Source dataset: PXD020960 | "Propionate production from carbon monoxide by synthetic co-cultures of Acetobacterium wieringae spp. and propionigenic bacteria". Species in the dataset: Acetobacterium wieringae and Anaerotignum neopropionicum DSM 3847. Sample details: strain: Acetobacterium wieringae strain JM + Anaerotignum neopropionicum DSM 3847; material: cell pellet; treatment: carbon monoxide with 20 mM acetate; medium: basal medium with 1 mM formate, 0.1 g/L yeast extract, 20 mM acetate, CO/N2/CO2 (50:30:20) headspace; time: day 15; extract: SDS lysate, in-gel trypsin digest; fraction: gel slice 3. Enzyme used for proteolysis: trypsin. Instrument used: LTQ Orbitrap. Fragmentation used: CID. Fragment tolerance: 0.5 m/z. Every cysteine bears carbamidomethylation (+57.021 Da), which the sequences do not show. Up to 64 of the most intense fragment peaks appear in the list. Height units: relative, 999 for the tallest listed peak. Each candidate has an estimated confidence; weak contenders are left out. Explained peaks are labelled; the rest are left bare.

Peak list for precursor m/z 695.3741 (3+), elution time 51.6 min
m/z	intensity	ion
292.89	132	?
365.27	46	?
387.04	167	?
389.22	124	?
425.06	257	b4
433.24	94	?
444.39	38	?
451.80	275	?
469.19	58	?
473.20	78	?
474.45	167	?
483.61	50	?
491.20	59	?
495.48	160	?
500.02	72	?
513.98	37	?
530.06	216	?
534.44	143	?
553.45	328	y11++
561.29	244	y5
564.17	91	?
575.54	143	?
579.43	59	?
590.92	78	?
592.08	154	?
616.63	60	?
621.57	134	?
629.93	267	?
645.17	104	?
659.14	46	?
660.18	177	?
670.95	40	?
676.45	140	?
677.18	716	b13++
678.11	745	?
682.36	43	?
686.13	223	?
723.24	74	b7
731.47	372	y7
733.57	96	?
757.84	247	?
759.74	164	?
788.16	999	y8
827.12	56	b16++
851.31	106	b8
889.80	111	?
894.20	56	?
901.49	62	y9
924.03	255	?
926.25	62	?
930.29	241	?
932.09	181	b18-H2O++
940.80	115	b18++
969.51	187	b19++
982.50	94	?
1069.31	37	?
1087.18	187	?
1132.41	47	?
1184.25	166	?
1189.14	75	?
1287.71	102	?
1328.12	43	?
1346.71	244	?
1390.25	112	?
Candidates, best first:
1. IDPVQAVQQGFIGGIEEVGK: 90%
Mods: none | Formula: C93H150N24O30 | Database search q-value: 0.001 | From protein: Dimethylamine corrinoid protein 3 (FXB42_14340, A0A5D0WJM9) | Protein positions: 32-51 | Species: Acetobacterium wieringae | Residues the ladder does not order: I1-V4, Q5-V7, G10-F11, G14-I15, E17-V18